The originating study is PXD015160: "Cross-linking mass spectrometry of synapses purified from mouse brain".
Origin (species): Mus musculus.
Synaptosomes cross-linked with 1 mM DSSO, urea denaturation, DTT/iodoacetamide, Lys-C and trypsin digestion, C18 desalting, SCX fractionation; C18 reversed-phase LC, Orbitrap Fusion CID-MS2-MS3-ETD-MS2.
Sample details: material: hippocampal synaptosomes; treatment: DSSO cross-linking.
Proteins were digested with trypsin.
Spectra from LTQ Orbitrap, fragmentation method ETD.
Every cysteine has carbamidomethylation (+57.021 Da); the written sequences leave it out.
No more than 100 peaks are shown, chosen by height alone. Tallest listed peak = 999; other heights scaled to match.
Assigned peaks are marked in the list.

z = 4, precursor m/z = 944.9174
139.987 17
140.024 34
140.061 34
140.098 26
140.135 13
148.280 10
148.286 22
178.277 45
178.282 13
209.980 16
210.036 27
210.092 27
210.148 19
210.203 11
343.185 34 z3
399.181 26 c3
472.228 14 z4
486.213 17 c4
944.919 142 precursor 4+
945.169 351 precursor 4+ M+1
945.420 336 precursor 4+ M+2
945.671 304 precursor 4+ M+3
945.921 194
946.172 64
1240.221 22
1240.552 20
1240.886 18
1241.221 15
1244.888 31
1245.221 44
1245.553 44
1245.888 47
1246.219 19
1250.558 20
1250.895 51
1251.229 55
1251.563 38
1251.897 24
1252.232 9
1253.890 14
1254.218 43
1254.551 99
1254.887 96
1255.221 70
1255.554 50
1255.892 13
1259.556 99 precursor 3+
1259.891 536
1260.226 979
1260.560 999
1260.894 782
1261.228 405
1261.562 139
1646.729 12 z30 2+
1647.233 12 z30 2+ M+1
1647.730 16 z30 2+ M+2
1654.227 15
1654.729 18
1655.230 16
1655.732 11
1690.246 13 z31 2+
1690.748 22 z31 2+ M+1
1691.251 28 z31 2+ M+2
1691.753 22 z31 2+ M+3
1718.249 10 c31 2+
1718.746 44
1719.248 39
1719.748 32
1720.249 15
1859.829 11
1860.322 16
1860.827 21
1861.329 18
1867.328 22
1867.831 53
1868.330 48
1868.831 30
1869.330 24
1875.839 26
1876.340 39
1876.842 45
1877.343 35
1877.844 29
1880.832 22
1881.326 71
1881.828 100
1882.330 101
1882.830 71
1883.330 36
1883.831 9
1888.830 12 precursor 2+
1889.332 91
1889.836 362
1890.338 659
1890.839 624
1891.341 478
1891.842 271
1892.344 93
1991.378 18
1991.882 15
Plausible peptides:
1. M[+15.9949]PHSASFPDVDTTSNYHAQDYGSALSLQDHESPR, probability 90%
Precursor mass error: -1.1 ppm | Intensity explained: 14% | Cleavages seen: 4 of 33 | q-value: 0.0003 | Neutral mass: 3775.640 Da